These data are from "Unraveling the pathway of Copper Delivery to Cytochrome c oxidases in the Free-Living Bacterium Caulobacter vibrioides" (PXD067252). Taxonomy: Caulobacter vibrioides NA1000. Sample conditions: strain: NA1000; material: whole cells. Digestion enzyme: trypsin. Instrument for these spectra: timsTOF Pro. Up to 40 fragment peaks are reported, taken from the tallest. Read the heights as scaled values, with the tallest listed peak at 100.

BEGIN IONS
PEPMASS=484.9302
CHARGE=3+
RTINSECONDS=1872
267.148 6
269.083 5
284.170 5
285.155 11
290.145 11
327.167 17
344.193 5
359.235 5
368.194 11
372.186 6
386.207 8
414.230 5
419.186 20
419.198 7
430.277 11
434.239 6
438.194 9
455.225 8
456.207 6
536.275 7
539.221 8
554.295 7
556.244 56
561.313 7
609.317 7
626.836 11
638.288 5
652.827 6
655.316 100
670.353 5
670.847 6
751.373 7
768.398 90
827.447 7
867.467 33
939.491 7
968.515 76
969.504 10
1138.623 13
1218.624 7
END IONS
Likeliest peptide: LSNGLTVIVHEDR
Assignment confidence: firm, 99%
Mods: none
Monoisotopic mass: 1451.7732 Da
Precursor mass error: -3.1 ppm
Cleavages seen: 11 of 12
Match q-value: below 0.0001
Source protein: M16 family peptidase (CCNA_02661, A0A0H3CB39)
Position in protein: 66-78
Organism: Caulobacter vibrioides
Stretches of unproven order: D12-R13
Annotated peaks:
| m/z | ion |
|---|---|
| 285.155 | NGL internal |
| 290.145 | y2 |
| 344.193 | a4 |
| 372.186 | b4 |
| 419.186 | y3 |
| 434.239 | y7^2+ |
| 539.221 | y4-NH3 |
| 556.244 | y4 |
| 626.836 | y11^2+ |
| 638.288 | y5-NH3 |
| 655.316 | y5 |
| 670.353 | y12^2+ |
| 751.373 | y6-NH3 |
| 768.398 | y6 |
| 867.467 | y7 |
| 968.515 | y8 |
| 1138.623 | y10 |